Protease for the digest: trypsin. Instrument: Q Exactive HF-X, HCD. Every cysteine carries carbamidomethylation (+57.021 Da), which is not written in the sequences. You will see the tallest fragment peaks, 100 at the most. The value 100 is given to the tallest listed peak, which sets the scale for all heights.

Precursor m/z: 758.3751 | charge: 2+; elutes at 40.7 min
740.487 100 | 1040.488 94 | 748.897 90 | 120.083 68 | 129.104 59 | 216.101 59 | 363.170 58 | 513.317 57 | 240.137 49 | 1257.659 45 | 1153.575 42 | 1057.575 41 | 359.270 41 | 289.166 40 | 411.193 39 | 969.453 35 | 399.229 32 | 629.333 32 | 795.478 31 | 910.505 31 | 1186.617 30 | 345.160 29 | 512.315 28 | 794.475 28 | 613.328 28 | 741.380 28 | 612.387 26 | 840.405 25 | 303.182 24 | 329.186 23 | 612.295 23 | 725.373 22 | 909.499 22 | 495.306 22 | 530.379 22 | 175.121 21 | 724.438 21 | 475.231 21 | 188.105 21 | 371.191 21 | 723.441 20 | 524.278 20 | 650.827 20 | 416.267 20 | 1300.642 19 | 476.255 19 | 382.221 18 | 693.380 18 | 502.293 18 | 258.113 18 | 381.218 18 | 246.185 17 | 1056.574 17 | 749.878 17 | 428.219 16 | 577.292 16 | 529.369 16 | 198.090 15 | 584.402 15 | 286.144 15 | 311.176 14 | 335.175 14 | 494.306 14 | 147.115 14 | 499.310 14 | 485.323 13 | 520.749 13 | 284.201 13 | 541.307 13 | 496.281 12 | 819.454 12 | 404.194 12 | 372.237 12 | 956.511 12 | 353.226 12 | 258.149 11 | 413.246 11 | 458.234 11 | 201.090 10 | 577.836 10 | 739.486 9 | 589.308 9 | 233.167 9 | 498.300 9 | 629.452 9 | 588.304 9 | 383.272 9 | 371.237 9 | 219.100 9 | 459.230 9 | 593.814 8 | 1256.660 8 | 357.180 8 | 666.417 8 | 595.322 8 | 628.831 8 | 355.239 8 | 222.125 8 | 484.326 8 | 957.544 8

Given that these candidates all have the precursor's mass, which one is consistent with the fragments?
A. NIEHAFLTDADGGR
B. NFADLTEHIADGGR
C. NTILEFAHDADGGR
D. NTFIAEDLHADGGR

D
How many b and y ions match? 5 for A, 6 for B, 8 for C and 17 for D.

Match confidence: almost certain
Peak labels: 175.121 -> y1+, 289.166 -> y3+, 404.194 -> y4+, 475.231 -> y5+, 612.295 -> y6+, 725.373 -> y7+, 840.405 -> y8+, 969.453 -> y9+, 1040.488 -> y10+, 520.749 -> y10++, 1153.575 -> y11+, 577.292 -> y11++, 1300.642 -> y12+, 650.827 -> y12++, 216.101 -> b2+, 363.170 -> b3+, 476.255 -> b4+, 198.090 -> b2-H2O+, 345.160 -> b3-H2O+, 459.230 -> b4-NH3+, 188.105 -> a2+, 335.175 -> a3+, 120.083 -> imm(F)
Another precursor seems to contribute: EKAEFDAGHILGAR [z=2] - 258.149 -> b2+, 303.182 -> y3+, 329.186 -> b3+, 416.267 -> y4+, 458.234 -> b4+, 666.417 -> y6+, 794.475 -> y8+, 909.499 -> y9+, 1056.574 -> y10+, 1256.660 -> y12+